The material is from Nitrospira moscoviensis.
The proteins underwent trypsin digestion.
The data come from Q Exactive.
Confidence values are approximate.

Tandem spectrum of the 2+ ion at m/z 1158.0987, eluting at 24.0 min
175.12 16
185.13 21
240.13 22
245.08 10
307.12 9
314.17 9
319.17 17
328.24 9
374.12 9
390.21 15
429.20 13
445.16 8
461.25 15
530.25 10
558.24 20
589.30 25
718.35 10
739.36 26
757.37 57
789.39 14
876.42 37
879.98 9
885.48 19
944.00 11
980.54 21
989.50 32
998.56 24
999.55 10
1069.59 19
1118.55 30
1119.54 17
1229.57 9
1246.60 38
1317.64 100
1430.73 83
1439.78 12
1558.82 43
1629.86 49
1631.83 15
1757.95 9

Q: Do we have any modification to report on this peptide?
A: No, there is none to report.

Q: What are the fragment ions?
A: y1 175.12, y3 319.17, y4 390.21, y5 461.25, y6 589.30, y7 718.35, y8 789.39, y9 876.42, y10 989.50, y11 1118.55, y12 1246.60, y13 1317.64, y14 1430.73, y15 1558.82, y16 1629.86, y17 1757.95, y18²⁺ 944.00, b2 185.13, b3 314.17, b4 429.20, b5 558.24, b7 757.37, b8 885.48, b9 998.56, b10 1069.59, b13 1439.78, y12-NH3 1229.57, b7-H2O 739.36, b9-H2O 980.54, a5 530.25, internal ED 245.08, internal KAK 328.24, internal EDE 374.12

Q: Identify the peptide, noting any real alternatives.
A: ALEDEKAKLAQELSAEQAAGSR
Confidence: confident, 99%

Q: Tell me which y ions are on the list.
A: y1, y3, y4, y5, y6, y7, y8, y9, y10, y11, y12, y13, y14, y15, y16, y17 and y18.

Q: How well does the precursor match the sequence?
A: The mass error is +2.8 ppm, as the calculated m/z is 1158.0955.

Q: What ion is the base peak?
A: The peak at m/z 1317.64 comes from y13, that is, the last 13 residues (AQELSAEQAAGSR), charge 1+.